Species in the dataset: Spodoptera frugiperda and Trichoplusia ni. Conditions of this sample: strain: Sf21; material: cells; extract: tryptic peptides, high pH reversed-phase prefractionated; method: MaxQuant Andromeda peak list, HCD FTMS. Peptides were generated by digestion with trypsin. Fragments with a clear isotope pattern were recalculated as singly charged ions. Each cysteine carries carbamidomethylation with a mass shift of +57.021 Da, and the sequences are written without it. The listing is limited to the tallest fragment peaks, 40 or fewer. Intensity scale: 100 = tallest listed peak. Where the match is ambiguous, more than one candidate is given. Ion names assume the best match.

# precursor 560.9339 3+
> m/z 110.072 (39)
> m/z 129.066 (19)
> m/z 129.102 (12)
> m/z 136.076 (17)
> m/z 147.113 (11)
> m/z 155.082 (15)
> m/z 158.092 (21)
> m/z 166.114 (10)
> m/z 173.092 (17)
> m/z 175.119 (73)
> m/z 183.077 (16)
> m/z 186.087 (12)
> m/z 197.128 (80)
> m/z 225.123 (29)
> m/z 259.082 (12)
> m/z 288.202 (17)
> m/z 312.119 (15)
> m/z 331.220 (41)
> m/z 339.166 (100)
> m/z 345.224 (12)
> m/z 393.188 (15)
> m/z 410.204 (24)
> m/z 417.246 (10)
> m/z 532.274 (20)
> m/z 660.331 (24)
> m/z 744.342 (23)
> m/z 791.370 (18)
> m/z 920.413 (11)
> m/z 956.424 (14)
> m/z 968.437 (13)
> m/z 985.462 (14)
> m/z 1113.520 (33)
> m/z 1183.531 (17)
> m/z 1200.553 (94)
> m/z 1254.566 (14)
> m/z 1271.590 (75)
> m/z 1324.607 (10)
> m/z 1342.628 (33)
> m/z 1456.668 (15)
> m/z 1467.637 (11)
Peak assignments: y1 (175.119), y2 (331.220), y2 2+ (166.114), y7 (985.462), y9 (1113.520), y10 (1200.553), y11 (1271.590), y12 (1342.628), y13 (1456.668), b2 (225.123), b3 (339.166), b4 (410.204), y1-NH3 (158.092), y7-NH3 (968.437), y10-NH3 (1183.531), y11-NH3 (1254.566), y12-H2O (1324.607), a2 (197.128), int. GA (129.066), int. NA (186.087), H immonium (110.072)
Possible peptides:
1. [-17.0265]-QINAASGAHCELDRR (99%)
Modifications: cyclisation to pyroglutamate on the N-terminus; Precursor mass error: +0.0 ppm; Explained intensity: 73%; Bond coverage: 8 of 14; Source protein: Far upstream element-binding protein 3 isoform X1 (LOC118277075, A0A9R0ERN0); Position in protein: 453-467; Neutral mass: 1679.780 Da; Stretches of unproven order: Q1-I2, G7-A8, H9-D13